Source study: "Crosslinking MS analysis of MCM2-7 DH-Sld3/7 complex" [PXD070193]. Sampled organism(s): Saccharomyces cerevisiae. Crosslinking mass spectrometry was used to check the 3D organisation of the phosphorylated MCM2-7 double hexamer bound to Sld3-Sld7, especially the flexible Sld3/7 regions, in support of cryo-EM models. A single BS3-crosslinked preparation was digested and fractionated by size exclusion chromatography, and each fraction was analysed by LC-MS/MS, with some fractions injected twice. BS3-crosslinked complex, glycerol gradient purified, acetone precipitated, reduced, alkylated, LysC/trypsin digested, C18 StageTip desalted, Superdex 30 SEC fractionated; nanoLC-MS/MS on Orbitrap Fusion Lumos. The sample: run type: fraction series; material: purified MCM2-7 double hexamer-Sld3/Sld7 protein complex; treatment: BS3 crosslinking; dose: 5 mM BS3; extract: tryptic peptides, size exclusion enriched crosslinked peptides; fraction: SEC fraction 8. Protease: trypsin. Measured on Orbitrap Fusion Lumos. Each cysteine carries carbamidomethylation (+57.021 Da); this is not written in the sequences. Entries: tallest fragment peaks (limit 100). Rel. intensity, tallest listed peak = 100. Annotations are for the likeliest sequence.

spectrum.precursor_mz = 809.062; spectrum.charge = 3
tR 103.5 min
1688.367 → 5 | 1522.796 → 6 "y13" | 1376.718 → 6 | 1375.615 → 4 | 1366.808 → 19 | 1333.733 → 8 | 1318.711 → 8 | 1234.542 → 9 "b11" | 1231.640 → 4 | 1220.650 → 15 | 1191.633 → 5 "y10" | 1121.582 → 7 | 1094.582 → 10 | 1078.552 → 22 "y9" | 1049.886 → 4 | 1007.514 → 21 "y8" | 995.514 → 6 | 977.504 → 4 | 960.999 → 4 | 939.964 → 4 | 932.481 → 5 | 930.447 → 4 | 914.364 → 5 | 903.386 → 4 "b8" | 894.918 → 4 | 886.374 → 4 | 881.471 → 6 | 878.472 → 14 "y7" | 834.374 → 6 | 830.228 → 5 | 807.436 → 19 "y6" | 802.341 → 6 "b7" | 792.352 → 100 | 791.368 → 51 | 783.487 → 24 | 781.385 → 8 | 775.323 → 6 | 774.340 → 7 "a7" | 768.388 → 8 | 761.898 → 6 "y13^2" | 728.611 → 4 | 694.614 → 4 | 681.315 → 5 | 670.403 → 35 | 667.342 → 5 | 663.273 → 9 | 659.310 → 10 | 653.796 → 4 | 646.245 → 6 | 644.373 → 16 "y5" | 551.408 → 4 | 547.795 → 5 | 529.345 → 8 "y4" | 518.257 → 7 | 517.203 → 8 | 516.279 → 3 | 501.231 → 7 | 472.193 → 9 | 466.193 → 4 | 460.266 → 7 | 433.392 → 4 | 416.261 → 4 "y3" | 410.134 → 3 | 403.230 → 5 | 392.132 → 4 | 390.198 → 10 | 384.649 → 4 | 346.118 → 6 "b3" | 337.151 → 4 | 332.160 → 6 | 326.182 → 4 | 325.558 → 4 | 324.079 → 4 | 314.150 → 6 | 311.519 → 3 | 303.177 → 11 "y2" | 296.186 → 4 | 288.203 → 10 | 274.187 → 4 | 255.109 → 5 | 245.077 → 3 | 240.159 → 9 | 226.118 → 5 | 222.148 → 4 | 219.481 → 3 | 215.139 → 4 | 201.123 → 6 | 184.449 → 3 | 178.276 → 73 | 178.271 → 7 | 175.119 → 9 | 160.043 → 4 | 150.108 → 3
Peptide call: ANCVDEITPSFIAEAYDLLRQ
Chance of being right: 99%
Modified residues: only the fixed ones
Molecular formula: C106H165N27O36S
Calculated mass: 2424.1631 Da
Matched intensity: 19%
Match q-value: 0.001
Precursor neutral mass: 2424.164 Da
Specificity: one end was not made by the enzyme